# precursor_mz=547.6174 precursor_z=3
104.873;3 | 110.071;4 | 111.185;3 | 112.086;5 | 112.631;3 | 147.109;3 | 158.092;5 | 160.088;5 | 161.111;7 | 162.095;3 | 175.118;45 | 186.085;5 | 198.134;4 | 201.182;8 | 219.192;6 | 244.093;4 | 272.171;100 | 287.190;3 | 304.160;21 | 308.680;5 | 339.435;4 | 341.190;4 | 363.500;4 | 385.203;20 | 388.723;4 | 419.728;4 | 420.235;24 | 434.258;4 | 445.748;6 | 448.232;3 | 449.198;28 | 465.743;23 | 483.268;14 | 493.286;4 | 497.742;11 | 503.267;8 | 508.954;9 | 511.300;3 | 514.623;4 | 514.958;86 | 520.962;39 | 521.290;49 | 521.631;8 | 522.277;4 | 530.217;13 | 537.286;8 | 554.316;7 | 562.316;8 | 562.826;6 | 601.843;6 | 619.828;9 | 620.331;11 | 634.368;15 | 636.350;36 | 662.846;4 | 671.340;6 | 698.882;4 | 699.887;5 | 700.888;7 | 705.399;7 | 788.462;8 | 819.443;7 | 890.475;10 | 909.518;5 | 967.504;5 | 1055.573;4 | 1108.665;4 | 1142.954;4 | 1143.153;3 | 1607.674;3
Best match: (itraq8)-DTIANAVGRS(ph)PR (prob. 99%)
Mods: an iTRAQ 8-plex tag on the N-terminus and phosphorylation on S10
Elemental formula: C58[13C]7H114N22[15N]O24P
Calculated monoisotopic mass: 1639.8350 Da
Precursor error: -2.8 ppm
Matched intensity: 54%
Backbone bonds with an ion: 9 of 11
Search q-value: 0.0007
Order not fixed by the main ion series: V7-R9
Peak annotations: 112.086 [Imm-R-NH3]; 158.092 [y1-NH3]; 175.118 [y1]; 186.085 [int AN]; 272.171 [y2]; 341.190 [y3-H3PO4]; 419.728 [y8-H3PO4(2+)]; 420.235 [b1]; 493.286 [a2]; 503.267 [b2-H2O]; 514.958 [precursor-H3PO4(3+)]; 521.290 [b2]; 554.316 [y5-H3PO4]; 562.316 [y11-H3PO4(2+)]; 601.843 [b9(2+)]; 634.368 [b3]; 636.350 [b10-H3PO4(2+)]; 705.399 [b4]; 819.443 [b5]; 890.475 [b6]; 909.518 [y9-H3PO4]

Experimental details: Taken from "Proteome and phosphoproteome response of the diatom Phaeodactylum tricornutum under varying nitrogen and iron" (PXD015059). In terms of species, the sample is from Phaeodactylum tricornutum. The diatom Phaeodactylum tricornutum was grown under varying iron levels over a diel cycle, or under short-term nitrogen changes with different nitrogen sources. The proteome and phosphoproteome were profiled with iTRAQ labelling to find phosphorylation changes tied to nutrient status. Conditions of this sample: material: cells. enzyme=trypsin. Measurements were performed with LTQ Orbitrap Velos as the instrument.